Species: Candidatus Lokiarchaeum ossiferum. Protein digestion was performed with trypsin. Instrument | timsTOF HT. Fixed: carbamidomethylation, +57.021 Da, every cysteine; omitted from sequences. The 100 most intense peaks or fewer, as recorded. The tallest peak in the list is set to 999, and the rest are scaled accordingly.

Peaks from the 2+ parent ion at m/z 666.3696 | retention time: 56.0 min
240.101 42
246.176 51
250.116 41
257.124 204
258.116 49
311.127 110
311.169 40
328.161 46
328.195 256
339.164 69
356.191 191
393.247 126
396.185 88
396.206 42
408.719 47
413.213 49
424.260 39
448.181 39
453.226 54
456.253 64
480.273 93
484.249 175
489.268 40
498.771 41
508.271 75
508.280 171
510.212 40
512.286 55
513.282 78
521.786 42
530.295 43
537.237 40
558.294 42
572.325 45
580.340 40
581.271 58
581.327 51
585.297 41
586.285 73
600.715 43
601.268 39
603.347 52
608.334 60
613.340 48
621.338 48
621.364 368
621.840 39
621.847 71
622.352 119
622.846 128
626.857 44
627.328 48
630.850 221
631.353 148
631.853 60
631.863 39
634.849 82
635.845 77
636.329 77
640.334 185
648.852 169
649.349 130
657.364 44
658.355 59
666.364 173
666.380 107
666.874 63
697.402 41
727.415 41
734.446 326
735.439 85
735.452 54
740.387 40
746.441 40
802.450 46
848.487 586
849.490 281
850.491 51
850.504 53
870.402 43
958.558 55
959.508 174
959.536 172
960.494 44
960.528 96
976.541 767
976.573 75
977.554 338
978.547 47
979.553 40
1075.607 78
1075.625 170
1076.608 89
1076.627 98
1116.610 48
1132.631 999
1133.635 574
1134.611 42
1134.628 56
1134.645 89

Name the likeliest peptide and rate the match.
AQGVQNLLDFVK
Probability correct: 99%

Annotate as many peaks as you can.
246.18	y2
393.25	y3
508.28	y4
621.36	y5
734.45	y6
848.49	y7
976.54	y8
1075.61	y9
1132.63	y10
630.85	y11++
257.12	b3
356.19	b4
484.25	b5
603.35	y5-H2O
959.51	y8-NH3
621.85	y11-H2O++
240.10	b3-NH3
339.16	b4-NH3
581.27	b6-NH3
328.20	a4
456.25	a5
657.36	precursor-H2O++
666.36	precursor++
413.21	internal QGVQ
489.27	internal LLDF
631.35	y11++ isotope
631.85	y11++ 2nd isotope
735.45	y6 isotope
849.49	y7 isotope
850.49	y7 2nd isotope
1076.61	y9 isotope
1133.64	y10 isotope
1134.65	y10 2nd isotope